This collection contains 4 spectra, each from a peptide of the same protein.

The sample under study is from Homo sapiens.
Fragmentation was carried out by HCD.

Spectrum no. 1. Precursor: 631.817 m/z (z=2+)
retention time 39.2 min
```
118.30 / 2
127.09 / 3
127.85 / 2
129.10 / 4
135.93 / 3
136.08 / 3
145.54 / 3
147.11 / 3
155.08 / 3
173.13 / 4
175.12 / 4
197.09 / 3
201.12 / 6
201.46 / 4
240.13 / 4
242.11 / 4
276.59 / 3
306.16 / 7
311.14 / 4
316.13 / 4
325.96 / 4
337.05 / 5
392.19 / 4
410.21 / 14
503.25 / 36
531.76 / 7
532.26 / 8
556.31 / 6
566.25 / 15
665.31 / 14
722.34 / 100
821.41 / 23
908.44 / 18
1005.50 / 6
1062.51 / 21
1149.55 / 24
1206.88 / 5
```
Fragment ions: [(175.12, "y1 +R"), (306.16, "y2 +M"), (566.25, "y4 +ME"), (665.31, "y5 +V"), (722.34, "y6 +G"), (821.41, "y7 +V"), (908.44, "y8 +S"), (1005.50, "y9 +P"), (503.25, "y9++"), (1062.51, "y10 +G"), (531.76, "y10++"), (1149.55, "y11 +S"), (201.12, "b2 +IS"), (240.13, "b3-H2O"), (173.13, "a2"), (127.09, "GP-CO internal"), (155.08, "GP internal"), (242.11, "SGP internal"), (532.26, "y10++ isotope")]
Likeliest peptide: ISGPSVGVMEMR (0.99)

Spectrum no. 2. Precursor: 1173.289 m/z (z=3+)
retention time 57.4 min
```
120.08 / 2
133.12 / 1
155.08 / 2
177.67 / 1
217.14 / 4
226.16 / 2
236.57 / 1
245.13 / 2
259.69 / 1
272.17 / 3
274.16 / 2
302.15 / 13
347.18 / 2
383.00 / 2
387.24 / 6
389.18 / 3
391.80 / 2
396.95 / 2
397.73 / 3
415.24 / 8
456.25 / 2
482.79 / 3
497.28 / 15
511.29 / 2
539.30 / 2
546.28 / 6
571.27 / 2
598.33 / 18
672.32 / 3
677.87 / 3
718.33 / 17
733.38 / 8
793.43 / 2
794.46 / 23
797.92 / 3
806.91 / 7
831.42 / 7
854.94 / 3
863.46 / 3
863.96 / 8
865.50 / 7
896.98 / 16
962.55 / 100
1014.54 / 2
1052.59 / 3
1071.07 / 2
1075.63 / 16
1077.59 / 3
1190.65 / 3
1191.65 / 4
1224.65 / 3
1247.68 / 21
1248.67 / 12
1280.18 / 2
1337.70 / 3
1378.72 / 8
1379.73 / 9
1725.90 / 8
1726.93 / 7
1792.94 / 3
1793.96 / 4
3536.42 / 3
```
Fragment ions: [(272.17, "y2 +PR"), (497.28, "y4 +PQ"), (598.33, "y5 +T"), (794.46, "y7 +PV"), (397.73, "y7++"), (962.55, "y9 +PA"), (1075.63, "y10 +L"), (1190.65, "y11 +D"), (1247.68, "y12 +G"), (1378.72, "y13 +M"), (1792.94, "y17"), (896.98, "y17++"), (245.13, "b2 +ML"), (302.15, "b3 +G"), (389.18, "b4 +S"), (1337.70, "b14"), (733.38, "b15++ +Q"), (806.91, "b16++ +F"), (1725.90, "b17 +L"), (863.46, "b17++"), (1224.65, "y23-NH3++"), (797.92, "b16-H2O++"), (854.94, "b17-NH3++"), (217.14, "a2"), (274.16, "a3"), (155.08, "PG internal"), (226.16, "PK internal"), (415.24, "FLPG internal"), (546.28, "PGFLM internal"), (120.08, "imm F"), (1191.65, "y11 isotope"), (1379.73, "y13 isotope"), (1793.96, "y17 isotope")]
Likeliest peptide: MLGSPTSPKPGVNAQFLPGFLMGDLPAPVTPQPR (0.99)

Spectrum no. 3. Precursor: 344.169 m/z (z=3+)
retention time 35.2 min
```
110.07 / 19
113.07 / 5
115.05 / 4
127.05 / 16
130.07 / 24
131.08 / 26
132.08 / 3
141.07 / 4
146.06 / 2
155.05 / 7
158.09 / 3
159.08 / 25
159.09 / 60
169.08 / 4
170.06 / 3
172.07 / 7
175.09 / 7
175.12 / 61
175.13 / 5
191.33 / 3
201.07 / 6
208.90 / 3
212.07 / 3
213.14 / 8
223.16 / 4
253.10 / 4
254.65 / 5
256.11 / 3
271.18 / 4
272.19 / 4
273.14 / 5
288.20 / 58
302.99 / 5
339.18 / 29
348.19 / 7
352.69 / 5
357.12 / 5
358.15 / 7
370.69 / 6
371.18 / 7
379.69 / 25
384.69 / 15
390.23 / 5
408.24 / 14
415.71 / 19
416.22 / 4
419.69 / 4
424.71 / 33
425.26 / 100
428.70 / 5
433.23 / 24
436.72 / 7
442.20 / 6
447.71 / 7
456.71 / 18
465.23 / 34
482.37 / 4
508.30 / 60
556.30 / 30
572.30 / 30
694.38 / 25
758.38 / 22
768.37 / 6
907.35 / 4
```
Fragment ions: [(175.12, "y1 +R"), (288.20, "y2 +I"), (425.26, "y3 +H"), (213.14, "y3++"), (572.30, "y4 +M[+15.9949]"), (758.38, "y5 +W"), (379.69, "y5++"), (436.72, "y6++ +N"), (465.23, "y7++ +G"), (159.08, "b2 +TG"), (158.09, "y1-NH3"), (271.18, "y2-NH3"), (408.24, "y3-NH3"), (508.30, "y4-CH4SO"), (694.38, "y5-CH4SO"), (371.18, "y5-NH3++"), (433.23, "y7-CH4SO++"), (456.71, "y7-NH3++"), (141.07, "b2-H2O"), (419.69, "b7-H2O++"), (131.08, "a2"), (172.07, "GN internal"), (358.15, "GNW internal"), (110.07, "imm H"), (159.09, "imm W")]
Likeliest peptide: TGNWM[+15.9949]HIR (0.99)

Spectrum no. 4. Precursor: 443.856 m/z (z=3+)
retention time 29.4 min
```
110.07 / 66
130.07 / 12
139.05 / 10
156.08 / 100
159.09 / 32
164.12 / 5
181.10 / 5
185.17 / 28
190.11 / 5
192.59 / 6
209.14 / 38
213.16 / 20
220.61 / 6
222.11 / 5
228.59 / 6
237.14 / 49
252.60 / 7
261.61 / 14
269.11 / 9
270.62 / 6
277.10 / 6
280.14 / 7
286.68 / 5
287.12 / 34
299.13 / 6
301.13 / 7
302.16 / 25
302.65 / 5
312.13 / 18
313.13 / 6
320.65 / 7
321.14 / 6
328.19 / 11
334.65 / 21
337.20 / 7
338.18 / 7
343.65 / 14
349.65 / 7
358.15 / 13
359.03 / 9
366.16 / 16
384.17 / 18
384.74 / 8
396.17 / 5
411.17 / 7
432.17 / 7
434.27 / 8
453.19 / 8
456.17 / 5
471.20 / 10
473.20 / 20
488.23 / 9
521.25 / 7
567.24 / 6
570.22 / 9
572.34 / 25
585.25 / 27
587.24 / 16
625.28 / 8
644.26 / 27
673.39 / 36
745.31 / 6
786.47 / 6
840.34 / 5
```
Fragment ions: [(156.08, "y1 +H"), (287.12, "y2 +M"), (473.20, "y3 +W"), (587.24, "y4 +N"), (644.26, "y5 +G"), (745.31, "y6 +T"), (237.14, "b2 +HV"), (384.17, "b3 +M[+15.9949]"), (192.59, "b3++"), (471.20, "b4 +S"), (585.25, "b5 +N"), (343.65, "b6++ +T"), (269.11, "y2-H2O"), (570.22, "y4-NH3"), (366.16, "b3-H2O"), (453.19, "b4-H2O"), (521.25, "b5-CH4SO"), (567.24, "b5-H2O"), (334.65, "b6-H2O++"), (840.34, "b8-NH3"), (209.14, "a2"), (301.13, "NW internal"), (358.15, "GNW internal"), (432.17, "NWM internal"), (110.07, "imm H"), (159.09, "imm W")]
Likeliest peptide: HVM[+15.9949]SNTGNWMH (0.99)

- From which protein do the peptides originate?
  Nucleoporin NUP35 (NUP35, Q8NFH5).

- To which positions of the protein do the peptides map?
  MLGSPTSPKPGVNAQFLPGFLMGDLPAPVTPQPR (19-52), ISGPSVGVMEMR (54-65), HVMSNTGNWMH (202-212), TGNWMHIR (207-214).

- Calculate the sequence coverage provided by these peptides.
  The peptides cover 59 of the 326 residues, i.e. 18%.